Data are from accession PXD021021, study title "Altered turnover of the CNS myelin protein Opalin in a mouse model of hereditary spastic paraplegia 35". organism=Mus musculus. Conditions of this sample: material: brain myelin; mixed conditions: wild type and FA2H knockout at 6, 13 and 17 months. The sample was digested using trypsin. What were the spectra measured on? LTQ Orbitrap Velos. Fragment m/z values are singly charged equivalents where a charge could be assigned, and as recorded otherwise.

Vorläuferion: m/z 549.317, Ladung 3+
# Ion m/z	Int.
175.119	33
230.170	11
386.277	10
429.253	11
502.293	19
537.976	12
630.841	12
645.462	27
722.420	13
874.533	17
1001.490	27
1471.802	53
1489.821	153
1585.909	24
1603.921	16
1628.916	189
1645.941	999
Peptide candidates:
1) [TMT6plex]-RQEENDK[TMT6plex]LR	0.90
Mods: a TMT 6/10/11-plex tag on the N-terminus and a TMT 6/10/11-plex tag on K7; Intensity explained: 72%; Backbone bonds with an ion: 5 of 8; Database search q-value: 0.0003; Observed mass: 1644.929 Da
What each peak is: prec at 1645.941, y1 at 175.119, y3 at 645.462, b6 at 1001.490, y6(2+) at 502.293, y5 at 874.533, y8(2+) at 630.841, whole tag at 230.170, y5-17(2+) at 429.253, b1 at 386.277